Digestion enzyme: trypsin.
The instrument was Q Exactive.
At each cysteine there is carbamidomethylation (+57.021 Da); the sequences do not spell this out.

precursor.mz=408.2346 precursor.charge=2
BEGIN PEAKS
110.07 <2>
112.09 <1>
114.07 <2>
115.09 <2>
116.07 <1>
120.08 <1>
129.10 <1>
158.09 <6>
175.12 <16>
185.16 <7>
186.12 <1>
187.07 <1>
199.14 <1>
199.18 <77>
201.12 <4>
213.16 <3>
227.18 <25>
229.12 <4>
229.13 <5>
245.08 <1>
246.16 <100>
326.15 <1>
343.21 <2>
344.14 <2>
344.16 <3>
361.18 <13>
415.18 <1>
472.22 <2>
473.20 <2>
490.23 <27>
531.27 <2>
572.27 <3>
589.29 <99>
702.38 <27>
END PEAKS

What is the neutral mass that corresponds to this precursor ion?
In daltons, 814.455, from (m/z − 1.00728) × 2.

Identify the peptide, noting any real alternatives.
#1 LLVEDAR (confident)

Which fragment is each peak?
112.09 [imm(R-NH3)] | 158.09 [y1-NH3+] | 175.12 [y1+] | 185.16 [internal LV-CO] | 187.07 [internal DA] | 199.18 [a2+] | 201.12 [internal VE-CO] | 213.16 [internal LV] | 227.18 [b2+] | 229.12 [internal VE] | 229.13 [y2-NH3+] | 245.08 [internal ED] | 246.16 [y2+] | 344.14 [internal VED] | 344.16 [y3-NH3+] | 361.18 [y3+] | 415.18 [internal VEDA] | 472.22 [y4-H2O+] | 473.20 [y4-NH3+] | 490.23 [y4+] | 572.27 [y5-NH3+] | 589.29 [y5+] | 702.38 [y6+]

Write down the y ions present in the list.
y1, y2, y3, y4, y5 and y6.

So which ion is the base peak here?
The peak at m/z 246.16 comes from y2+, that is, the last 2 residues (AR), charge 1+.

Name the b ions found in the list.
b2.